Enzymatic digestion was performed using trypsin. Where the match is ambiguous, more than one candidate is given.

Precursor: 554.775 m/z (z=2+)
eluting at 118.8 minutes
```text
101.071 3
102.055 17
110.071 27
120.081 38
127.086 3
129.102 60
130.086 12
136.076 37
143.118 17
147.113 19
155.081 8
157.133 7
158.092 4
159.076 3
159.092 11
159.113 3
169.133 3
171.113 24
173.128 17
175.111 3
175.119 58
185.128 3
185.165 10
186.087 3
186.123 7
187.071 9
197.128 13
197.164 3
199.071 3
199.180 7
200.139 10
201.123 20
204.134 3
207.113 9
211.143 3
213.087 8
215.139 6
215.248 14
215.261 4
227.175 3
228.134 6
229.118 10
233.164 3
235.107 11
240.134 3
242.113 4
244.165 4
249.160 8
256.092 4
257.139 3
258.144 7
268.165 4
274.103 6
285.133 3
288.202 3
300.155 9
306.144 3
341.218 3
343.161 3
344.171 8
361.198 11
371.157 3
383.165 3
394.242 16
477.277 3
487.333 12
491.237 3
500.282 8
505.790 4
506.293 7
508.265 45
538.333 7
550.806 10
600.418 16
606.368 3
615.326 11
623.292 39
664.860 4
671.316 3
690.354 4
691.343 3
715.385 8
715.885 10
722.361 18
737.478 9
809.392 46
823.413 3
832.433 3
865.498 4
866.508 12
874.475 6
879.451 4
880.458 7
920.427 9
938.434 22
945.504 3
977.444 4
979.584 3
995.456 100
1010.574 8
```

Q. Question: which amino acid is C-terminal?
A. It is arginine (R).

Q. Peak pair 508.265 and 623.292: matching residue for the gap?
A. It works out to 115.027, which fits aspartate (D) (residue mass 115.027).

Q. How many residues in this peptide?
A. It contains 9 residues.

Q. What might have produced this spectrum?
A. IGESVDFWR (confident)

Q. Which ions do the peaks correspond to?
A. {"imm. E": 102.06, "imm. F": 120.08, "a_2": 143.12, "y_1-NH3": 158.09, "internal-GE-CO": 159.08, "imm. W": 159.09, "b_2": 171.11, "y_1": 175.12, "internal-GE": 187.07, "internal-GES-H2O": 256.09, "internal-GES": 274.10, "b_3": 300.16, "y_2-NH3": 344.17, "y_2": 361.20, "y_3-NH3": 491.24, "y_3": 508.27, "y_4": 623.29, "y_5": 722.36, "y_6": 809.39, "y_7-H2O": 920.43, "y_7": 938.43, "y_8-H2O": 977.44, "y_8": 995.46}

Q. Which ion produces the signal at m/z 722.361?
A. The ion y_5 gives the peak at m/z 722.361; it corresponds to the last 5 residues (VDFWR), charge 1+.